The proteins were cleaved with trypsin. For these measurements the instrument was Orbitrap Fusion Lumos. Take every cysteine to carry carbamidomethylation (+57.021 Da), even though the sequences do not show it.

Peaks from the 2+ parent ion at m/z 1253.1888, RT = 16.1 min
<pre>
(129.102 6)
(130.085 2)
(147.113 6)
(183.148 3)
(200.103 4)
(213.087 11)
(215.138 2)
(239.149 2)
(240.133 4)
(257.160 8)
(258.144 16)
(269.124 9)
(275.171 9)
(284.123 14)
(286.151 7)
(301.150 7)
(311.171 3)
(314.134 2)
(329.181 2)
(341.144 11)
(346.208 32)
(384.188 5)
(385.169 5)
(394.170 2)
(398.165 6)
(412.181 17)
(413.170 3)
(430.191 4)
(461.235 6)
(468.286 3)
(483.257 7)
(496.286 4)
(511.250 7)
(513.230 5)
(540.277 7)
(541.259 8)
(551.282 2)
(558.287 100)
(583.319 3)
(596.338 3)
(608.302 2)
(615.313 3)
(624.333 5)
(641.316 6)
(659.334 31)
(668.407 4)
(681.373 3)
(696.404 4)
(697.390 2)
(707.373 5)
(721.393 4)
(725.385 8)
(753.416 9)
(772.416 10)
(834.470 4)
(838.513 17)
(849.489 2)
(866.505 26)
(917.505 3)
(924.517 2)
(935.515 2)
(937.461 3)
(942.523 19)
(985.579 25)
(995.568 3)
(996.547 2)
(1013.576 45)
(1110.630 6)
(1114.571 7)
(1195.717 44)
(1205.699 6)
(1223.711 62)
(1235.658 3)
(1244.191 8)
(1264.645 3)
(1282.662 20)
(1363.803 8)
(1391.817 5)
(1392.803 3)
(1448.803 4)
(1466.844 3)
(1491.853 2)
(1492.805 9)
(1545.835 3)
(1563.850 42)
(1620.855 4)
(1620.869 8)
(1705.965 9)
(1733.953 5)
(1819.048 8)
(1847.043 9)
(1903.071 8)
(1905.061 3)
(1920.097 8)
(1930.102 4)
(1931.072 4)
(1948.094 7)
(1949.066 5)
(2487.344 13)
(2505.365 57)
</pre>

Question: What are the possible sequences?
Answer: ERPISLGIFPLPAGDGLLTPDAQK 99%

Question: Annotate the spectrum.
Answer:
y1-H2O+	129.10
y1-NH3+	130.09
y1+	147.11
int. AQ	200.10
int. PD	213.09
int. LT	215.14
y2-H2O+	257.16
y2-NH3+	258.14
b2-NH3+	269.12
y2+	275.17
int. PDA	284.12
b2+	286.15
int. TPD	314.13
y3-NH3+	329.18
int. PAGD	341.14
y3+	346.21
int. TPDA	385.17
int. PAGDG	398.17
int. PDAQ	412.18
y4+	461.24
b4+	496.29
int. PAGDGL	511.25
y5-H2O+	540.28
y5-NH3+	541.26
int. PLPAGD	551.28
y5+	558.29
b5+	583.32
y6+	659.33
a6+	668.41
b6+	696.40
b7+	753.42
y7+	772.42
a8+	838.51
b8-NH3+	849.49
b8+	866.51
y9-H2O+	924.52
y9+	942.52
a9+	985.58
b9-H2O+	995.57
b9-NH3+	996.55
b9+	1013.58
b10+	1110.63
y11+	1114.57
a11+	1195.72
b11-H2O+	1205.70
b11+	1223.71
p-H2O++	1244.19
y13-H2O+	1264.65
y13+	1282.66
y15+	1492.81
b15-H2O+	1545.84
b15+	1563.85
b16+	1620.87
a17+	1705.97
b17+	1733.95
a18+	1819.05
b18+	1847.04
a19+	1920.10
b19-NH3+	1931.07
b19+	1948.09
p+	2505.37

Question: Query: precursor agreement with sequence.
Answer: Referenced to the computed m/z of 1253.1892, the error is -0.3 ppm.

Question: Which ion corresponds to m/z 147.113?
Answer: The ion y1+ gives the peak at m/z 147.113; it corresponds to the last residue (K), charge 1+.

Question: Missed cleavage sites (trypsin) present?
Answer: Count: 0.

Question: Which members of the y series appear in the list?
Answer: y1, y2, y3, y4, y5, y6, y7, y9, y11, y13 and y15.